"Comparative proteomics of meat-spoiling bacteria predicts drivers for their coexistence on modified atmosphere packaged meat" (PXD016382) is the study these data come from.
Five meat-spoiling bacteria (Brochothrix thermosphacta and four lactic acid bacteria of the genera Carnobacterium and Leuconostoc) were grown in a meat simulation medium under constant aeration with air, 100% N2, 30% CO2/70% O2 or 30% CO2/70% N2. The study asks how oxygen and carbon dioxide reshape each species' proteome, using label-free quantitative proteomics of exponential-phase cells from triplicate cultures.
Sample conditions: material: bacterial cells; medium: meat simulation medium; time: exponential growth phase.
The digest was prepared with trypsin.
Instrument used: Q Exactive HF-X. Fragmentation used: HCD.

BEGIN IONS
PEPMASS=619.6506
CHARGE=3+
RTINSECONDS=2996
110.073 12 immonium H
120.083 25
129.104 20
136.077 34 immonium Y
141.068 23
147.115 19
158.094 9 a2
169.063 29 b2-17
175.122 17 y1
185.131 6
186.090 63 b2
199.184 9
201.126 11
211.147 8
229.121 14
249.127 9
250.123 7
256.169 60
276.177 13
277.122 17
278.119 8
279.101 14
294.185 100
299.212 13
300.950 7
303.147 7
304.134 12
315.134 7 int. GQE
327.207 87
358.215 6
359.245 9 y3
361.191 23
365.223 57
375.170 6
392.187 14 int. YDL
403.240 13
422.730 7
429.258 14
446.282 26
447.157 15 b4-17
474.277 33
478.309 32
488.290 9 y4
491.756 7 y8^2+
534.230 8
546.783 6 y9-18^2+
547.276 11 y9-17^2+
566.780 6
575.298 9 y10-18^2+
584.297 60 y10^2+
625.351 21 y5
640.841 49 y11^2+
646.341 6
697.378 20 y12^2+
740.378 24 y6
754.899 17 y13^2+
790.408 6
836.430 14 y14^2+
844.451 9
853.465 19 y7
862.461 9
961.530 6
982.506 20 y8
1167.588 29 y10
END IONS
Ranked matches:
- ANYDLLGQEIDHEAIR	0.99
Modifications: none
Monoisotopic mass: 1855.9064 Da
Intensity explained: 41%
Backbone bonds with an ion: 12 of 15
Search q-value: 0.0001